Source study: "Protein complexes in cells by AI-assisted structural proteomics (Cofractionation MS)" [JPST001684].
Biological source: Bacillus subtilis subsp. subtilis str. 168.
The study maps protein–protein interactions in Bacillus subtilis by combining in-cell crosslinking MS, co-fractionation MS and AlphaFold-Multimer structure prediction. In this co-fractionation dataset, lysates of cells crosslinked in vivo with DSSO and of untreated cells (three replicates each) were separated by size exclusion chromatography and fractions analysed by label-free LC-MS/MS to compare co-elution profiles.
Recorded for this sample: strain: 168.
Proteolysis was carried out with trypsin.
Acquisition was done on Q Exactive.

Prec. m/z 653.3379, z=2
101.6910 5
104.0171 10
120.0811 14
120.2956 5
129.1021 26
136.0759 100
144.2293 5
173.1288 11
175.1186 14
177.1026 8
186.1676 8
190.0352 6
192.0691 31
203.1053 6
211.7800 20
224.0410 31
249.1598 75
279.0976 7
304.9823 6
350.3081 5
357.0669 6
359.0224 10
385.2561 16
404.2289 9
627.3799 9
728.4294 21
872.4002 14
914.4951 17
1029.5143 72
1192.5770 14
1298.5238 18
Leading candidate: LYDGETLEPLR [99%]
Chemical formula: C58H92N14O20; Calculated monoisotopic mass: 1304.6612 Da; Bonds covered: 7 of 10; Source protein: Surfactin synthase subunit 1 (srfAA, P27206); Residues: 2244-2254
Explained peaks:
136.0759	imm(Y)
249.1598	a2+
1029.5143	y9+
728.4294	y6+
914.4951	y8+
385.2561	y3+
1192.5770	y10+
175.1186	y1+
627.3799	y5+
279.0976	YD internal